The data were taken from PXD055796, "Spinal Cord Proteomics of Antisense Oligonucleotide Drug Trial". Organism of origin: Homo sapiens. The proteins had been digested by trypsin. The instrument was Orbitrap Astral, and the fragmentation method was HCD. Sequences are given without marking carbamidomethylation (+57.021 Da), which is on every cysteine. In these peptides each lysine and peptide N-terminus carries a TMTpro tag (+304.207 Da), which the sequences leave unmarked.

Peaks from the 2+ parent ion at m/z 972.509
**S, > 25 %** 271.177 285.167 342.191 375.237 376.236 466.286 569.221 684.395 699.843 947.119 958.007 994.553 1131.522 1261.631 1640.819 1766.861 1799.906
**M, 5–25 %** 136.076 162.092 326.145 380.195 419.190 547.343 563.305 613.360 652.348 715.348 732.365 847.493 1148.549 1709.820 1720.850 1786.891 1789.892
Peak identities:
375.237  y3
732.365  y6
547.343  b2
684.395  b3
271.177  y2-NH3
715.348  y6-NH3
994.553  b6-H2O
Best candidate: LEHLQSAENQDSLR, probability 0.90
Chemical formula: C75[13C]7H135N23[15N]2O29; Calculated monoisotopic mass: 1943.0033 Da; Share of listed intensity explained: 15%; Bonds covered: 4 of 13; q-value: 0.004; Protein: Stonin-1 (STON1, Q9Y6Q2); Residues whose order the peaks leave open: L1-E2, L4-E8, N9-D11, S12-R14